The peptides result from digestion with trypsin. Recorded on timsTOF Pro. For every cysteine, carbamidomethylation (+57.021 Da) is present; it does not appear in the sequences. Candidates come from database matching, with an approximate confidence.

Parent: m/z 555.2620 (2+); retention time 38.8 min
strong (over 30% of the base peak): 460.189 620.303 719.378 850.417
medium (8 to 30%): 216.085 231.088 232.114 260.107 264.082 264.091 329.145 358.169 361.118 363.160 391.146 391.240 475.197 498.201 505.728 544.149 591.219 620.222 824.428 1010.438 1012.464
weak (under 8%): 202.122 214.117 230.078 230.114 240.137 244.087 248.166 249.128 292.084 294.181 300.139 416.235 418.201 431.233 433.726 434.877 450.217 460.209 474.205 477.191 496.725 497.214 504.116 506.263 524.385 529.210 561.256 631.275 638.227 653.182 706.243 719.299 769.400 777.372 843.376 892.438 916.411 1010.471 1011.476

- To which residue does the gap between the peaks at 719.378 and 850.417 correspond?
  It works out to 131.039, which fits methionine (M) (residue mass 131.040).

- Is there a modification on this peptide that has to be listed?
  No, none.

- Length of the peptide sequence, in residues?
  It has 9 residues.

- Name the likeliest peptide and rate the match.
  VCMVNDMLK
Estimated probability: 99%

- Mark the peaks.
  391.240 [y3], 506.263 [y4], 620.303 [y5], 719.378 [y6], 850.417 [y7], 1010.438 [y8], 505.728 [y8++], 260.107 [b2], 391.146 [b3], 719.299 [b6], 496.725 [y8-H2O++], 497.214 [y8-NH3++], 232.114 [a2], 214.117 [int(VN)], 230.078 [int(ND)], 329.145 [int(VND)], 361.118 [int(NDM)], 460.189 [int(MVND)], 474.205 [int(NDML)]

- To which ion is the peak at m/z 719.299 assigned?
  The identity of the m/z 719.299 peak is b6: the first 6 residues (VCMVND), charge 1+.